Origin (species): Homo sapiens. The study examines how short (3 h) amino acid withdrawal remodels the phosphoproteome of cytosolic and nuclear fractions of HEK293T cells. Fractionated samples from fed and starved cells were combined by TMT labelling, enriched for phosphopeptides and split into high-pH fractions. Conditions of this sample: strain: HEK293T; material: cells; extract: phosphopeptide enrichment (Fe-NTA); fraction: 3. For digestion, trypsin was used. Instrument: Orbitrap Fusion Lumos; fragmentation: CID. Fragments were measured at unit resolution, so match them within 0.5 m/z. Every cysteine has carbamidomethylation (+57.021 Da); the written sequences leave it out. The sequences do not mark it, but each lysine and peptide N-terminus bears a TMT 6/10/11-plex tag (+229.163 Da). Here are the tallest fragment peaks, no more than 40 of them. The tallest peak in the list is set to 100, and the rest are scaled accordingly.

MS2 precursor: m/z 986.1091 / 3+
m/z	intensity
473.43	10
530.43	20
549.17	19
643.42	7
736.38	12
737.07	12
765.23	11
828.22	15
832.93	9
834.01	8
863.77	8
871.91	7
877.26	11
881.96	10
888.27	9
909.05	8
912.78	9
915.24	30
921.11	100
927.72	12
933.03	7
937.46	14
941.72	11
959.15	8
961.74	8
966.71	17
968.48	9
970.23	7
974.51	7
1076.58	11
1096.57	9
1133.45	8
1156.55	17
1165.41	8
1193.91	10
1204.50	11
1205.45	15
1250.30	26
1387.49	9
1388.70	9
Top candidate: DEEQSEADAGS(+79.97)GPPT(+79.97)PGPTTLGPK 80%
Observed mass: 2955.305 Da
Assigned peaks: 473.43 y2, 530.43 y3, 549.17 y9++, 643.42 y4, 736.38 y12++, 765.23 y13++, 828.22 y15-H3PO4++, 863.77 y16-H3PO4++, 877.26 y15++, 881.96 b15-H3PO4++, 912.78 y16++, 921.11 y17-H3PO4++, 959.15 b17-H3PO4++, 970.23 y17++, 1096.57 y9, 1133.45 b8, 1165.41 b21-H3PO4++, 1193.91 b22-H3PO4++, 1204.50 b9